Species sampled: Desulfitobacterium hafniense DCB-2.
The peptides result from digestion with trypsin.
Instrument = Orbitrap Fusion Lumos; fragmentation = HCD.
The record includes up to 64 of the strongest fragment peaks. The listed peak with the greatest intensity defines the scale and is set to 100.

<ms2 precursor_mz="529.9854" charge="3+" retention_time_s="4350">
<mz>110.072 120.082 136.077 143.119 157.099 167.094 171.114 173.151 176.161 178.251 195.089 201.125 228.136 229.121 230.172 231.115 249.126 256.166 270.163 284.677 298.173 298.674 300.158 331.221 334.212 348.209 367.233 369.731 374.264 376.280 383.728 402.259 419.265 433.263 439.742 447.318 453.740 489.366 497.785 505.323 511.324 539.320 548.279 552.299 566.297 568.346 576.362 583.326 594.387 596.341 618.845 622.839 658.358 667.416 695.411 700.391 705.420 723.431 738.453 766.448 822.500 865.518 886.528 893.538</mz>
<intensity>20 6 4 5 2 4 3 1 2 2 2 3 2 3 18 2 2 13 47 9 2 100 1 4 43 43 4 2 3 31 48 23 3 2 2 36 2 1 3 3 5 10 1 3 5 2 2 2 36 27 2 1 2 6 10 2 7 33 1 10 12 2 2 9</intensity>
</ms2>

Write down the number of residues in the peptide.
Residues: 11.

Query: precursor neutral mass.
It is 1586.934 Da, since (m/z − 1.00728) × 3 gives that value.

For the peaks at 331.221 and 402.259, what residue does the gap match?
Subtraction gives 71.038, which matches the residue mass of alanine (A) (71.037).

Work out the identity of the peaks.
110.072 [imm H] | 120.082 [imm F] | 143.119 [internal VA-CO] | 157.099 [internal GV] | 167.094 [internal HG-CO] | 171.114 [internal VA] | 195.089 [internal HG] | 201.125 [internal VE-CO] | 228.136 [internal GVA] | 229.121 [internal VE] | 230.172 [intact tag] | 270.163 [b3++] | 298.674 [b4++] | 300.158 [internal AVE] | 331.221 [b1+] | 348.209 [b5++] | 374.264 [a2+] | 376.280 [y1+] | 383.728 [b6++] | 402.259 [b2+] | 433.263 [b7++] | 447.318 [y2+] | 497.785 [b8++] | 511.324 [a3+] | 539.320 [b3+] | 568.346 [a4+] | 594.387 [y3+] | 596.341 [b4+] | 667.416 [a5+] | 695.411 [b5+] | 705.420 [y4-H2O+] | 723.431 [y4+] | 738.453 [a6+] | 766.448 [b6+] | 822.500 [y5+] | 865.518 [b7+] | 893.538 [y6+]

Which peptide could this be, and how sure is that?
[TMT6plex]-TAHGVAVEFAK[TMT6plex]
Confidence in the match: 0.99
Competing matches: none in contention

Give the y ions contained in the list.
y1, y2, y3, y4, y5 and y6.